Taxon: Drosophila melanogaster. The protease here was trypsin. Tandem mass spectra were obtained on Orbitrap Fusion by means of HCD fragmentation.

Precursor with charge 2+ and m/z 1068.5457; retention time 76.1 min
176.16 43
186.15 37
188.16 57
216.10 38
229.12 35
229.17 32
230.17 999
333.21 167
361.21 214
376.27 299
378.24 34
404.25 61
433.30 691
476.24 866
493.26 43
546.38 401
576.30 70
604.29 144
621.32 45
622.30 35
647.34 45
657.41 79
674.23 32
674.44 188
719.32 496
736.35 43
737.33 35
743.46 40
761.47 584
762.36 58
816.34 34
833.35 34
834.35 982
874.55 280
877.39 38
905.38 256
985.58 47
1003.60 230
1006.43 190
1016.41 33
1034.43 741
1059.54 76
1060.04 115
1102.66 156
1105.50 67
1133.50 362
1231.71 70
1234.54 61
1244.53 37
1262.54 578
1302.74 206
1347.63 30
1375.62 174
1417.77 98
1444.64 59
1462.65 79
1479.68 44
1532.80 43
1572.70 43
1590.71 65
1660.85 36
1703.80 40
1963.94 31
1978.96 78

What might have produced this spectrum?
[TMT6plex]-MDQDDAEVEISQLGK[TMT6plex], 0.99

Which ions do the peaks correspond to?
SQ internal: 216.10
EV internal: 229.12
cleaved tag: 230.17
a1: 333.21
b1: 361.21
y1: 376.27
y2: 433.30
b2: 476.24
y3: 546.38
a3: 576.30
b3: 604.29
y4-NH3: 657.41
y4: 674.44
b4: 719.32
y5-H2O: 743.46
y5: 761.47
b5-H2O: 816.34
b5: 834.35
y6: 874.55
a6: 877.39
b6: 905.38
y7-H2O: 985.58
y7: 1003.60
a7: 1006.43
b7-H2O: 1016.41
b7: 1034.43
prec-H2O 2+: 1059.54
prec-NH3 2+: 1060.04
y8: 1102.66
a8: 1105.50
b8: 1133.50
y9: 1231.71
a9: 1234.54
b9-H2O: 1244.53
b9: 1262.54
y10: 1302.74
a10: 1347.63
b10: 1375.62
y11: 1417.77
b11-H2O: 1444.64
b11: 1462.65
y12: 1532.80
b12-H2O: 1572.70
b12: 1590.71
y13: 1660.85
b13: 1703.80

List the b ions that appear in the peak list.
b1, b2, b3, b4, b5, b6, b7, b8, b9, b10, b11, b12 and b13.

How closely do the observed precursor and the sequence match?
The error is -2.5 ppm relative to the theoretical m/z of 1068.5484.

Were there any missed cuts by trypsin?
No missed sites.